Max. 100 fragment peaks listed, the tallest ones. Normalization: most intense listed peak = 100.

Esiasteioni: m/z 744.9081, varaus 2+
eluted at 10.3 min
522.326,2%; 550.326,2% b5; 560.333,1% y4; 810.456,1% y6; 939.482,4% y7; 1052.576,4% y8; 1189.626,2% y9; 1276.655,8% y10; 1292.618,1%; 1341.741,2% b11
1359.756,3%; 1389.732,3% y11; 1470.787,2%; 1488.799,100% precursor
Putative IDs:
1. VLSHLESYKKRE | 99%
Elemental formula: C66H109N19O20 | Error: -5.4 ppm | Intensity explained: 95% | Cleavages seen: 8 of 11 | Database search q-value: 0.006 | Protein match: Cytochrome c oxidase subunit 8A, mitochondrial (Cox8a, P80433) | Protein's organism: Rattus norvegicus | Precursor neutral mass: 1487.802 Da | Stretches of unproven order: S7-Y8, K9-R11

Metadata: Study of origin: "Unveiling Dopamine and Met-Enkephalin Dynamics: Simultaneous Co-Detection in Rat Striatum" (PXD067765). Sample: Rattus norvegicus. Sample conditions: material: striatal slice releasate; extract: C18 microbead capture. No protease digestion was performed before the peptides were measured. MS used: timsTOF Pro 2.